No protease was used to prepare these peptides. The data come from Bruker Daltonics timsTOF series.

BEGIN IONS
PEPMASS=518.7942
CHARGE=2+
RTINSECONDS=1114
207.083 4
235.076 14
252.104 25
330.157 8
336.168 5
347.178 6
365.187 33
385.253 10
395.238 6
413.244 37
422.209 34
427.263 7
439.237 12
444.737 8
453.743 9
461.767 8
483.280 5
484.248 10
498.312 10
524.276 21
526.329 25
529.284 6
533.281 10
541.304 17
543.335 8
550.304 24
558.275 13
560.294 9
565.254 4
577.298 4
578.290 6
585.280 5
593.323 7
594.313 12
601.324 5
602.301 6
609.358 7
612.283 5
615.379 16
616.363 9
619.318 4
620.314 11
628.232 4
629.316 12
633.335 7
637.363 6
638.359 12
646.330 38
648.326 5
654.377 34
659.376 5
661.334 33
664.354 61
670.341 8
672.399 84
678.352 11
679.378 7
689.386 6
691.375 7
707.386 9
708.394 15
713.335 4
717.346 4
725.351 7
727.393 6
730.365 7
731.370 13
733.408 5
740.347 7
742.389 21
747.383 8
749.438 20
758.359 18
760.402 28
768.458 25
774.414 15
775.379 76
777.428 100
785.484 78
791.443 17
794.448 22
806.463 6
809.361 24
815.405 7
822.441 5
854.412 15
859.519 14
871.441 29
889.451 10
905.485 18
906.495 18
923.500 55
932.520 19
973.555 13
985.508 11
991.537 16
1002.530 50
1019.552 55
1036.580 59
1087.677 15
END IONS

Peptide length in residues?
The peptide is 9 residues long.

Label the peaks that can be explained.
b2-NH3 = 235.076, b2 = 252.104, b3-H2O = 347.178, b3 = 365.187, int. LGKN = 413.244, b4 = 422.209, b8-NH3^2 = 444.737, y8^2 = 461.767, b5-NH3 = 533.281, b5 = 550.304, y5 = 615.379, b6-H2O = 646.330, b6 = 664.354, y6 = 672.399, a7 = 749.438, b7-NH3 = 760.402, y7-NH3 = 768.458, b7 = 777.428, y7 = 785.484, b8 = 905.485, b8 M+1 = 906.495, precursor = 1036.580

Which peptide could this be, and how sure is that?
1) NHLGKNLQL: very high, 99%

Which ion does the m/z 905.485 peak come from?
m/z: 905.485 | Ion: b8 | Description: the first 8 residues (NHLGKNLQ), charge 1+

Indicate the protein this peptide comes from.
Eukaryotic translation initiation factor 3 subunit H (EIF3H, O15372), residues 237 to 245.

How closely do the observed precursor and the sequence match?
The theoretical m/z is 518.7985, which gives an error of -8.4 ppm.